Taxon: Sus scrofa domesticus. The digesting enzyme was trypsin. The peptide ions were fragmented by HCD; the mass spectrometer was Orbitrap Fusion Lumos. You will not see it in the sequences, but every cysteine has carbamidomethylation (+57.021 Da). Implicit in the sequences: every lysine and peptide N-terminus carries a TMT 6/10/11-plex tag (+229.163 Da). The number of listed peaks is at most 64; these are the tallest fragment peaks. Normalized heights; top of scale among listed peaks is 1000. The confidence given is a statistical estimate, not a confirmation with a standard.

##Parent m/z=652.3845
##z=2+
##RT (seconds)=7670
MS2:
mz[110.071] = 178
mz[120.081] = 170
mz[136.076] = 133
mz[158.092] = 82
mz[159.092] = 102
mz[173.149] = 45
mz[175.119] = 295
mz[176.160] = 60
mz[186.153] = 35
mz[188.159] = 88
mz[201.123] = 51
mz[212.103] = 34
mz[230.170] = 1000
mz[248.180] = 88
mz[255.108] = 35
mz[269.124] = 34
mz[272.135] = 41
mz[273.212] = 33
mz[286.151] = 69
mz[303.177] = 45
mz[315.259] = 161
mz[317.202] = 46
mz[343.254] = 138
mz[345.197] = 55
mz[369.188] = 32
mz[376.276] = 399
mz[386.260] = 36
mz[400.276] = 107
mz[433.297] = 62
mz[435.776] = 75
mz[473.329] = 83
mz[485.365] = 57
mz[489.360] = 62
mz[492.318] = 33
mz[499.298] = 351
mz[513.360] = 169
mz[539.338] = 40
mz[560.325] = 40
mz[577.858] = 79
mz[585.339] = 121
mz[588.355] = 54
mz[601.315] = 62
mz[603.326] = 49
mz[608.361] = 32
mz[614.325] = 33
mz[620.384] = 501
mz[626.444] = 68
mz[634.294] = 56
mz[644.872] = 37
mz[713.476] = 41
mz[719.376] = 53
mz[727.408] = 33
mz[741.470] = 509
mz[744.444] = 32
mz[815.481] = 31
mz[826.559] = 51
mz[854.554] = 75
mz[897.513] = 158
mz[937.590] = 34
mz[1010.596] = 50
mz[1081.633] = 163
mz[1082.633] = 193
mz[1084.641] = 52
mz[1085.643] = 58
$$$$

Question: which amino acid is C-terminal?
Arginine, R.

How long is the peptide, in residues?
It contains 9 residues.

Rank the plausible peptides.
IGLLDLM(+15.99)QR (confidence 0.99)

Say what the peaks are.
230.170 is whole tag | 741.470 is b5 | 620.384 is prec-CH4SO^2 | 499.298 is y4-CH4SO | 175.119 is y1 | 513.360 is b3 | 315.259 is a1 | 897.513 is y8-CH4SO | 343.254 is b1 | 400.276 is b2 | 158.092 is y1-NH3 | 854.554 is b6 | 286.151 is y2-NH3 | 626.444 is b4 | 485.365 is a3 | 826.559 is a6 | 303.177 is y2 | 713.476 is a5 | 937.590 is b7-CH4SO | 614.325 is y5-CH4SO | 727.408 is y6-CH4SO

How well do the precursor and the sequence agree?
+0.9 ppm, based on a calculated m/z of 652.3839.